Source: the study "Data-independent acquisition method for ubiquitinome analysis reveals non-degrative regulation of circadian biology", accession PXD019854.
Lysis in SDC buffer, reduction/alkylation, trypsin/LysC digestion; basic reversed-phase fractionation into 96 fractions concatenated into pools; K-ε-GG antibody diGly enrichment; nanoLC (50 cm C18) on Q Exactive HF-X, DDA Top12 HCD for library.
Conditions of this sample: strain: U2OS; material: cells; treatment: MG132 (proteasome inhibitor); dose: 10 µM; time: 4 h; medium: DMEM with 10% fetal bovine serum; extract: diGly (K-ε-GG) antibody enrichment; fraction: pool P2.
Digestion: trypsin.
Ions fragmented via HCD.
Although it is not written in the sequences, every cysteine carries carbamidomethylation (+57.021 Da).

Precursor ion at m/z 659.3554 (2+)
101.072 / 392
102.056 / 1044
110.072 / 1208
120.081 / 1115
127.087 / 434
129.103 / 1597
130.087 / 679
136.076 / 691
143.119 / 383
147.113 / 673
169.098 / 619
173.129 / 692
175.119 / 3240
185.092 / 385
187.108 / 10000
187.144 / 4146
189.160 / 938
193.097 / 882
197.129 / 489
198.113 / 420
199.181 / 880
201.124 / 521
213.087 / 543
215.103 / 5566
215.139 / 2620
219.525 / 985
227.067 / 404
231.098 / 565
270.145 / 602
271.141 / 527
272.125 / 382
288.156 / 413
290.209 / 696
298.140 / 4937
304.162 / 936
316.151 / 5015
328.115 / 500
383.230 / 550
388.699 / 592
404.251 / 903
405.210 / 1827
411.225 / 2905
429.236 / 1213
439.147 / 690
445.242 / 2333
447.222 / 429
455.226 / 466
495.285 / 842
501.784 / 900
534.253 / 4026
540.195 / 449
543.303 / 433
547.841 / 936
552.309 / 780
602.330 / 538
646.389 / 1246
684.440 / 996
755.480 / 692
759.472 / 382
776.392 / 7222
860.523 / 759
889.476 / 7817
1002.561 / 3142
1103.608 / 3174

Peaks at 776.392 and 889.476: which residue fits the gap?
The separation is 113.084, consistent with leucine or isoleucine (L/I) at residue mass 113.084.

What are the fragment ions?
175.119 (y1); 304.162 (y2); 405.210 (y3); 534.253 (y4); 776.392 (y5); 388.699 (y5++); 889.476 (y6); 445.242 (y6++); 1002.561 (y7); 501.784 (y7++); 1103.608 (y8); 552.309 (y8++); 215.103 (b2); 316.151 (b3); 429.236 (b4); 543.303 (y8-H2O++); 298.140 (b3-H2O); 411.225 (b4-H2O); 187.108 (a2); 288.156 (a3); 173.129 (internal VT-CO); 187.144 (internal TL-CO); 197.129 (internal TL-H2O); 201.124 (internal VT); 213.087 (internal ET-H2O); 215.139 (internal TL); 231.098 (internal ET); 102.056 (E immonium)

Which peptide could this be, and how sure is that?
{"DVTLLK[+114.0429]ETER": "99%"}

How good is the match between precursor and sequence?
Theoretical m/z 659.3541; mass error +2.0 ppm.

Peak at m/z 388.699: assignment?
The peak at m/z 388.699 comes from y5++, that is, the last 5 residues (KETER), charge 2+.